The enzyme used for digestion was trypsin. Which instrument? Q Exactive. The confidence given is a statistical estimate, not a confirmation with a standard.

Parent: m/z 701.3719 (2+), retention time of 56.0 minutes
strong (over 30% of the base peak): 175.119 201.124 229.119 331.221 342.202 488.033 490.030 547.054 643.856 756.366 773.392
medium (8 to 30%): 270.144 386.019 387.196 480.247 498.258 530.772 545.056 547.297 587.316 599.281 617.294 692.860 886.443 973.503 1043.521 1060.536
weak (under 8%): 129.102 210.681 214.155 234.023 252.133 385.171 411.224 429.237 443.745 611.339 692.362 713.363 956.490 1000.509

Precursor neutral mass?
The expression (m/z − 1.00728) × 2 evaluates to 1400.729 Da.

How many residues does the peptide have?
12 residues in total.

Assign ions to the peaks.
175.119 = y1; 201.124 = a2; 229.119 = b2; 331.221 = y2; 342.202 = b3; 387.196 = y6++; 411.224 = b4-H2O; 429.237 = b4; 443.745 = y7++; 498.258 = b5-H2O; 530.772 = y9++; 547.297 = y4; 587.316 = y10++; 599.281 = internal PESER; 611.339 = b6-H2O; 643.856 = y11++; 692.362 = precursor-H2O++; 692.860 = precursor-NH3++; 756.366 = y6-NH3; 773.392 = y6; 956.490 = y8-NH3; 973.503 = y8; 1043.521 = y9-NH3; 1060.536 = y9

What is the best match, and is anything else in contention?
DILSSLPESERR
Reliability: secure

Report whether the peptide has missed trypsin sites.
Missed cleavage count: 1; located after R11.

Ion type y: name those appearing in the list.
y1, y2, y4, y6, y7, y8, y9, y10 and y11.

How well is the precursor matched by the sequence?
The calculated value is m/z 701.3703, and the resulting error is +2.3 ppm.

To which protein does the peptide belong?
Acetyl-CoA carboxylase ACC1 (TGVEG_221320, B9QH60), residues 2590 to 2601 (not unique: other genes encoding it, 1).